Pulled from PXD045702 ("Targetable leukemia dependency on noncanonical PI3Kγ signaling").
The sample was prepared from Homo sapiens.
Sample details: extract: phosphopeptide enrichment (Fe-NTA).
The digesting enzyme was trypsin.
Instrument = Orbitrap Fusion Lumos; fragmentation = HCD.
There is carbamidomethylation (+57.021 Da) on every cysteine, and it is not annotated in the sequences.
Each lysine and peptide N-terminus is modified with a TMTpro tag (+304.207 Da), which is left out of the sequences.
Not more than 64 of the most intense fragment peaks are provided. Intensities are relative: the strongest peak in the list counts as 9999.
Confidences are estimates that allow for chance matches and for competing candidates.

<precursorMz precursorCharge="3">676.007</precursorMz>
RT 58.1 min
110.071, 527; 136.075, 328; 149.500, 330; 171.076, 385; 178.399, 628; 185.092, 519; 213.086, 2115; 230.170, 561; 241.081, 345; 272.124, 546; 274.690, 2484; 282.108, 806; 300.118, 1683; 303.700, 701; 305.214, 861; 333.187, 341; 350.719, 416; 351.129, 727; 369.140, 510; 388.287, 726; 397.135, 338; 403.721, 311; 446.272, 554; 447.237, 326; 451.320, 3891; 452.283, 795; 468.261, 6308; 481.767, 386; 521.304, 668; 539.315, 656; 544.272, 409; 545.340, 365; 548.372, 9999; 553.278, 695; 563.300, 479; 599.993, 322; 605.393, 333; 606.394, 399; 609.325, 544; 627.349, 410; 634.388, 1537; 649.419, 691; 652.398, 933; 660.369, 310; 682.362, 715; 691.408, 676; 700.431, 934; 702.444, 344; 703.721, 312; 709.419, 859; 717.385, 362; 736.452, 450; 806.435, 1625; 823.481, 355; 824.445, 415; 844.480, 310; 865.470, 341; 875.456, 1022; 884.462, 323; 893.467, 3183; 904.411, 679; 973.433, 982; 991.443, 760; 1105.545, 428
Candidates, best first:
  FSIGDS(ph)PDSSTPK, 55%
  FS(ph)IGDSPDSSTPK, 45%
Same sequence; the site is what is uncertain.
Protein match: G2 and S phase-expressed protein 1 (GTSE1, Q9NYZ3); Residues: 475-487
Assignments for the leading candidate: int PD-CO 185.092, int PD 213.086, y2++ 274.690, int PDS-H2O 282.108, int PDS 300.118, whole tag 305.214, y1+ 451.320, b1+ 452.283, b2-H2O+ 521.304, b2+ 539.315, y2+ 548.372, b3-H2O+ 634.388, y3+ 649.419, b3+ 652.398, b4-H2O+ 691.408, b4+ 709.419, y4+ 736.452, b5-H2O+ 806.435, y5+ 823.481, b5+ 824.445, b6-H3PO4+ 893.467, b6-H2O+ 973.433, b6+ 991.443, b8-H3PO4+ 1105.545